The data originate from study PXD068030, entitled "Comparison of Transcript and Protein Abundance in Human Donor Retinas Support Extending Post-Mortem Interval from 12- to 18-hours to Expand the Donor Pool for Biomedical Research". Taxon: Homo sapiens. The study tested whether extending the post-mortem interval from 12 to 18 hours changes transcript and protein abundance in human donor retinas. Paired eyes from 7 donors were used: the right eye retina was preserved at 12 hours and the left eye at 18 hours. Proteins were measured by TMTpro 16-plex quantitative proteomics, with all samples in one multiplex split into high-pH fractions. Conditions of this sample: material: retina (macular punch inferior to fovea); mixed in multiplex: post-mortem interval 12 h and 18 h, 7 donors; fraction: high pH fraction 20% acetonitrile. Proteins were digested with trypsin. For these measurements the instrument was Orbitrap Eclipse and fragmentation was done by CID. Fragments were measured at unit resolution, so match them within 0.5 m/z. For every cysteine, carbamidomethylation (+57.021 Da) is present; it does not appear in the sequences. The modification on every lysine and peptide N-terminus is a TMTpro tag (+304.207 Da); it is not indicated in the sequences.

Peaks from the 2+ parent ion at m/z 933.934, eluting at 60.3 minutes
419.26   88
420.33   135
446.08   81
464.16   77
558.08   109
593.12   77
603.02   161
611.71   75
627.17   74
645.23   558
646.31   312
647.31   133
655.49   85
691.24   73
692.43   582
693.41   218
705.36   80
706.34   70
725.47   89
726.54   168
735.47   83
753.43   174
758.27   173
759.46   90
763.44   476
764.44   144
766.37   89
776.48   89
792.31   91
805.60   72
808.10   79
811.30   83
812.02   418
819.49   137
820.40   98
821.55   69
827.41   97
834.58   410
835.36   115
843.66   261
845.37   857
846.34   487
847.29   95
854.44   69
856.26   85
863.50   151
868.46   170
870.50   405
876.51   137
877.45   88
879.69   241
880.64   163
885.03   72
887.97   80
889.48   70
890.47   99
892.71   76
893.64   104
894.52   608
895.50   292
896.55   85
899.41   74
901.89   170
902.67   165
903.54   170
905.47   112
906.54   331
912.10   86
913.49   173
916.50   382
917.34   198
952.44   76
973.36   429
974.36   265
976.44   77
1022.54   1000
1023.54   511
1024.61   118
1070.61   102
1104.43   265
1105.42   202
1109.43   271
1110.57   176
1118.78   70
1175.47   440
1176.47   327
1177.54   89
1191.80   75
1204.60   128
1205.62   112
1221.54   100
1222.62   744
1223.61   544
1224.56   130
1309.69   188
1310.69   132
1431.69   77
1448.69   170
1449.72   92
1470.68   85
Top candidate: NSSVAMGASLSCSEY 99%
Modifications: only the fixed ones | Elemental formula: C70[13C]7H124N18[15N]2O29S2 | Calculated mass: 1865.8460 Da | Cleavages seen: 9 of 14 | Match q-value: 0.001 | From protein: Copper homeostasis protein cutC homolog (CUTC, Q9NTM9) | Residues: 237-251 | Observed mass: 1865.853 Da | Order taken from the database: S2-V4, C12-Y15
Explained peaks: 1022.54 b8; 845.37 y7; 1222.62 b10; 894.52 b6; 692.43 b4; 645.23 y5; 1223.61 b10 M+1; 1023.54 b8 M+1; 846.34 y7 M+1; 763.44 b5; 1175.47 y11; 973.36 y9; 916.50 y8; 1176.47 y11 M+1; 646.31 y5 M+1; 895.50 b6 M+1; 1104.43 y10; 974.36 y9 M+1; 693.41 b4 M+1; 1105.42 y10 M+1; 917.34 y8 M+1; 1309.69 b11; 758.27 y6; 1448.69 y14; 764.44 b5 M+1; 876.51 b6-H2O; 1310.69 b11 M+1; 1204.60 b10-H2O; 558.08 y4; 1449.72 y14 M+1; 759.46 y6 M+1; 419.26 b1; 735.47 a5; 627.17 y5-H2O